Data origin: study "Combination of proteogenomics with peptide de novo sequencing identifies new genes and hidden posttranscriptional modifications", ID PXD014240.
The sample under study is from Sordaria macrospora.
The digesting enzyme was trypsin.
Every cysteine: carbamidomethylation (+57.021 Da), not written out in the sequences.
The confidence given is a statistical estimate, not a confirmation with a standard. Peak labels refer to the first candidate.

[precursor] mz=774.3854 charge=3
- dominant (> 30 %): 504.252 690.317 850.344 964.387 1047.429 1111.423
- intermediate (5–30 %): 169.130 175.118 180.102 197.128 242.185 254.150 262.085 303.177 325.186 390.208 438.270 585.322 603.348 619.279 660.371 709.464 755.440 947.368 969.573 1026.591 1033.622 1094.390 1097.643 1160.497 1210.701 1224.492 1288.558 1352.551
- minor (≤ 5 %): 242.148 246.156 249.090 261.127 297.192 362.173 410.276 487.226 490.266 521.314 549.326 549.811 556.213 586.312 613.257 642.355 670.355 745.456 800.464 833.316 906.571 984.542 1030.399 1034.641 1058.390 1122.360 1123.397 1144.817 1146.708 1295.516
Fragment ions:
175.12	y1
197.13	internal PV
242.15	internal GAI
242.19	b2
246.16	y2
249.09	internal M[Oxidation]T
254.15	internal PVG
261.13	internal IM[Oxidation]
262.09	internal M[Oxidation]N
303.18	y3
325.19	internal PVGA
362.17	internal M[Oxidation]TL
390.21	y4
438.27	internal PVGAI
487.23	y5-17
490.27	b4
504.25	y5
549.33	b11(2+)
556.21	y10(2+)
603.35	b5
619.28	y6
642.36	b6-18
660.37	b6
690.32	y7
709.46	b7-64
755.44	b7-18
833.32	y8-17
850.34	y8
947.37	y9-17
964.39	y9
969.57	b9
1026.59	b10
1047.43	y10-64
1094.39	y10-17
1097.64	b11
1111.42	y10
1210.70	b12
1224.49	y11
1288.56	y13-64
1352.55	y13
Putative IDs: {"LKM[Oxidation]TLGLPVGAIM[Oxidation]NCADNSGAR": 0.99}
PTMs: oxidation on M3 and oxidation on M13; Molecular formula: C95H165N29O32S3; Calculated monoisotopic mass: 2320.1338 Da; Error: +0.3 ppm; Explained intensity: 88%; Backbone bonds with an ion: 17 of 21; Protein match: 60S ribosomal protein L23 (SMACR_00562, A0A8S8ZX71); Organism: Sordaria macrospora; Precursor neutral mass: 2320.134 Da